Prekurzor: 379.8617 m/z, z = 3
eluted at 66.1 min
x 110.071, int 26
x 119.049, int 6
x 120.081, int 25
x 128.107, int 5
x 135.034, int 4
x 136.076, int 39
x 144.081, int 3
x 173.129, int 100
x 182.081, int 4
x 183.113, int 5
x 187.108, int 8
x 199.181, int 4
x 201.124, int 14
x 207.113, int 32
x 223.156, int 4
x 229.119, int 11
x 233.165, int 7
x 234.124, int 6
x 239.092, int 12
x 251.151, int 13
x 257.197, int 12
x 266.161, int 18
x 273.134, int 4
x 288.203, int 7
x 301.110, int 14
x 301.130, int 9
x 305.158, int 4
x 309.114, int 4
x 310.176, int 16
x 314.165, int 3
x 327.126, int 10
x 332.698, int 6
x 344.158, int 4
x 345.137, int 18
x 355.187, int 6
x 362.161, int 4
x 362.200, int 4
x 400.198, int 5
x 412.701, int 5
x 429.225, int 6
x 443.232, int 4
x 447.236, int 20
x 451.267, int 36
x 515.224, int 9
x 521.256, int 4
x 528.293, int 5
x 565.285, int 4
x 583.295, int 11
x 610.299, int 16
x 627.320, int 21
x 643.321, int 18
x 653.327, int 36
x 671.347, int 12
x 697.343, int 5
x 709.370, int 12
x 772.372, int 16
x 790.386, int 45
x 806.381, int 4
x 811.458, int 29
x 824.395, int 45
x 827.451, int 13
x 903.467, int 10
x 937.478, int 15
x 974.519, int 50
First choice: SFLHSDIRY
Assignment confidence: 99%
Calculated mass: 1136.5615 Da | Mass error: +1.6 ppm | Bonds covered: 5 of 8 | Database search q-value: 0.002 | Protein match: Brefeldin A-inhibited guanine nucleotide-exchange protein 3 (ARFGEF3, Q5TH69) | Precursor neutral mass: 1136.563 Da | Residues whose order the peaks leave open: S1-F2, S5-D6, I7-R8
Interpreted peaks: y1 182.08 | y3 451.27 | y5 653.33 | y6 790.39 | y7 903.47 | b6^2 344.16 | y6-18 772.37 | y7-18^2 443.23 | b4-18^2 234.12 | a2 207.11 | imm(H) 110.07 | imm(F) 120.08 | imm(Y) 136.08
Apparently also in the isolation window: SIIDVYHKY [z=3] - b2 201.12 | y2 310.18 | y3 447.24 | y4 610.30 | y5 709.37 | y6 824.40 | y7 937.48

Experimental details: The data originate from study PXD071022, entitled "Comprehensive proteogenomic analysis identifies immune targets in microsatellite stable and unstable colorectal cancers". Derived from Homo sapiens. The sample: material: primary tumor tissue (colon); clinical group: mucinous adenocarcinoma; extract: HLA class I peptides (W6/32 immunoprecipitation). No protease was used to prepare these peptides. Recorded on Orbitrap Ascend.